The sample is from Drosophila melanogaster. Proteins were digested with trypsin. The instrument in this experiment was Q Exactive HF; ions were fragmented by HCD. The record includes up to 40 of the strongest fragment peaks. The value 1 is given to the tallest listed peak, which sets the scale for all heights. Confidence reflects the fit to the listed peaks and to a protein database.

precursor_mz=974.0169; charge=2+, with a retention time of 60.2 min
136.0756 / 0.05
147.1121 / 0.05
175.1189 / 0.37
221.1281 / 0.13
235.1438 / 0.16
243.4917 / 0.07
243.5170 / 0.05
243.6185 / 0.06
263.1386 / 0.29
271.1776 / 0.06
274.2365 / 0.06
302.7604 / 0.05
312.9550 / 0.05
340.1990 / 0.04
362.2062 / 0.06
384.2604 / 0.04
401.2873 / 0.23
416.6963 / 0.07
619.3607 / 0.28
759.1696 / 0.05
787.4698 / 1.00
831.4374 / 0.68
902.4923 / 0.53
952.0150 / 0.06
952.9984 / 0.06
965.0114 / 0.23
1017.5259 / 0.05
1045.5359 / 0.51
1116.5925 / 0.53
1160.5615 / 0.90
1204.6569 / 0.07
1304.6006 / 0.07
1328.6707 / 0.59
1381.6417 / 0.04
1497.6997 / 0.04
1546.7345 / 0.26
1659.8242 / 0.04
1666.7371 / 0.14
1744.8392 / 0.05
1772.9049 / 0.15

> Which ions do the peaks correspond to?
175.1189 y1 | 401.2873 y3 | 787.4698 y7 | 902.4923 y8 | 1017.5259 y9 | 1116.5925 y10 | 1328.6707 y12 | 263.1386 b2 | 362.2062 b3 | 619.3607 b5 | 831.4374 b7 | 1045.5359 b9 | 1160.5615 b10 | 1304.6006 b12 | 1546.7345 b14 | 1659.8242 b15 | 1772.9049 b16 | 271.1776 y2-NH3 | 384.2604 y3-NH3 | 235.1438 a2 | 965.0114 prec-H2O++ | 136.0756 Imm-Y

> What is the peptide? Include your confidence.
* VYVTRPDVDDSGLELLR (prob. 99%)

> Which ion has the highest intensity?
m/z 787.4698 corresponds to y7, i.e. the last 7 residues (SGLELLR), charge 1+.

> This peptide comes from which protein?
Glyoxylate reductase/hydroxypyruvate reductase (CG1236, Q8MR05), residues 44 to 60 (shared; other genes: 1).